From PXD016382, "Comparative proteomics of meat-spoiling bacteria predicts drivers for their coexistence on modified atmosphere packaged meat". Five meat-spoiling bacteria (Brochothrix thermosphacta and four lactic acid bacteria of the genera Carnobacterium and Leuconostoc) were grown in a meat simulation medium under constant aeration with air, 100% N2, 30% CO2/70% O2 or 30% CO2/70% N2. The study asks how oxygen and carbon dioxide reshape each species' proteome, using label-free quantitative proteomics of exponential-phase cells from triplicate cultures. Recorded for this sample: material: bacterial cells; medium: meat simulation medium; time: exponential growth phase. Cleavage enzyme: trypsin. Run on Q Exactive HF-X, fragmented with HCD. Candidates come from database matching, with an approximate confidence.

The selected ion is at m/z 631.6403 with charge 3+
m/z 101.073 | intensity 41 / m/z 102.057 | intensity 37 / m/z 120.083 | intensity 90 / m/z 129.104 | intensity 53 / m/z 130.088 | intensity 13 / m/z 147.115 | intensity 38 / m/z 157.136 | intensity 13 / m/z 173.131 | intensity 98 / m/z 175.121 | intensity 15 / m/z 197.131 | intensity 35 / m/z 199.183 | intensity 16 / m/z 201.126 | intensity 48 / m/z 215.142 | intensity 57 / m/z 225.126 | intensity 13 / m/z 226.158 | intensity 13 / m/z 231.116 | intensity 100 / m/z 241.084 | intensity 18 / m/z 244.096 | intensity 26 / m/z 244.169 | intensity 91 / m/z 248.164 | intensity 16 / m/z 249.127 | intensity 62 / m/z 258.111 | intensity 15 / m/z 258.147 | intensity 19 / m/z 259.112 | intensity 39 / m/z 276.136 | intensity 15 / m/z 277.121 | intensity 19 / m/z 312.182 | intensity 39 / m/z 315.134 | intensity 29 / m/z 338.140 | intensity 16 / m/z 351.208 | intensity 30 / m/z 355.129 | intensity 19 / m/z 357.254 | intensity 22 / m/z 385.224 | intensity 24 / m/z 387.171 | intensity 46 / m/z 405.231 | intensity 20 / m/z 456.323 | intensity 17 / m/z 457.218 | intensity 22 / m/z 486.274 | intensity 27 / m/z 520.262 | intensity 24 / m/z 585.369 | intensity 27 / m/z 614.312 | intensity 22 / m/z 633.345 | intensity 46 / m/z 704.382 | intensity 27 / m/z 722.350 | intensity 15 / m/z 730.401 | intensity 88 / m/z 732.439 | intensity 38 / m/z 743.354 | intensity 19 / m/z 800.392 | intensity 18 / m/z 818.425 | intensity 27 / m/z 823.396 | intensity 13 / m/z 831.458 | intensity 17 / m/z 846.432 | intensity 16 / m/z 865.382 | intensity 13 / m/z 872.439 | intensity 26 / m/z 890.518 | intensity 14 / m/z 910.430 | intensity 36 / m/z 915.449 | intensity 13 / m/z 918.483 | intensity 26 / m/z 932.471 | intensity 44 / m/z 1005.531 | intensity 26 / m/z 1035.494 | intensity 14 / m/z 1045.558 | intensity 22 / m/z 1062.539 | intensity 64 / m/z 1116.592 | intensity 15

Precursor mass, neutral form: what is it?
Multiplying (m/z − 1.00728) by 3 gives a neutral mass of 1891.899 Da.

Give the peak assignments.
- 147.115: y(1) +K
- 248.164: y(2) +T
- 385.224: y(3) +H
- 486.274: y(4) +T
- 633.345: y(5) +F
- 704.382: y(6) +A
- 818.425: y(7) +N
- 932.471: y(8) +N
- 1045.558: y(9) +L
- 1116.592: y(10) +A
- 277.121: b(2) +EF
- 129.104: y(1)-H2O
- 130.088: y(1)-NH3
- 915.449: y(8)-NH3
- 614.312: y(11)-H2O²⁺
- 800.392: y(14)-NH3²⁺
- 259.112: b(2)-H2O
- 387.171: b(3)-H2O
- 865.382: b(15)-NH3²⁺
- 102.057: a(1)
- 249.127: a(2)
- 315.134: internal NEA
- 101.073: imm(Q)
- 120.083: imm(F)

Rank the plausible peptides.
EFQENEALNNAFTHTK
Estimated confidence: very high, 99%
Likely co-fragmented peptide: MKANELNALSTAEM(ox)VEK, charge 3, m/z 632.32; its peaks: y(6) 722.350, y(7) 823.396, b(8) 872.439, y(8) 910.430